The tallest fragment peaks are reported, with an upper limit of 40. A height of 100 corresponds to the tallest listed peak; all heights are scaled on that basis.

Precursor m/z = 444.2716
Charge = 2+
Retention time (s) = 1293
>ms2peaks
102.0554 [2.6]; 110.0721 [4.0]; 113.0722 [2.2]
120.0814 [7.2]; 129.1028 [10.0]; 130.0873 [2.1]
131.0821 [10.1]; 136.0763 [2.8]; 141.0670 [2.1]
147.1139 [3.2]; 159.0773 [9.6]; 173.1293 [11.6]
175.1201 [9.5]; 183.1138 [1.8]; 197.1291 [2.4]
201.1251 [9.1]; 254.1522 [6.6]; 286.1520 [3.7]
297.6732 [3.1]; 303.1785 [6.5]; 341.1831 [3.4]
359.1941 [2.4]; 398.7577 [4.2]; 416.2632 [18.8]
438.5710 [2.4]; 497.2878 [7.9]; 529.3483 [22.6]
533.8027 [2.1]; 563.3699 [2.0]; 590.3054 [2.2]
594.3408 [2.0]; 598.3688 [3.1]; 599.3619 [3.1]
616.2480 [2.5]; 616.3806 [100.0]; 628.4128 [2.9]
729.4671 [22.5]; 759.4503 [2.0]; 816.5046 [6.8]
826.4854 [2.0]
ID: ASISLIQR
Probability correct: 0.98
Monoisotopic mass: 886.5236 Da | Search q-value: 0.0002 | Measured neutral mass: 886.529 Da | Order not shown by the fragments: none
Assigned peaks:
175.1201 y1
303.1785 y2
416.2632 y3
529.3483 y4
616.3806 y5
729.4671 y6
816.5046 y7
159.0773 b2
359.1941 b4
286.1520 y2-NH3
598.3688 y5-H2O
141.0670 b2-H2O
254.1522 b3-H2O
341.1831 b4-H2O
131.0821 a2
173.1293 internal SI-CO
183.1138 internal SI-H2O
201.1251 internal SI

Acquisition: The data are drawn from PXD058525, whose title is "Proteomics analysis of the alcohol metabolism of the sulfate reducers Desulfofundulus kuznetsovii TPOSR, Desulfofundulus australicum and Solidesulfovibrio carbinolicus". Label-free proteomics of sulfate-reducing bacteria grown on different alcohols as electron donors, with lactate as a non-alcohol control, to identify the alcohol dehydrogenases and aldehyde oxidoreductases used. Desulfofundulus kuznetsovii TPOSR was grown on methanol, ethanol, propanediols, butanol, pentanol and heptanol, with and without cobalt and vitamin B12. Desulfofundulus australicum and Solidesulfovibrio carbinolicus were grown on methanol, ethanol and lactate, in biological triplicates. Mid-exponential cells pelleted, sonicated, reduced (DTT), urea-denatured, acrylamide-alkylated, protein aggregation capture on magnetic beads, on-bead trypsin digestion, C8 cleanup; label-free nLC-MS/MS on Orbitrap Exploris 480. Recorded for this sample: material: cells; genotype: wild type; treatment: electron donor: methanol; dose: 20 mM; medium: sulfate basal medium with cobalt and vitamin B12; time: mid-exponential phase. Proteins were cut into peptides with trypsin. Fragmentation was carried out by HCD, with Orbitrap Exploris 480 as the instrument.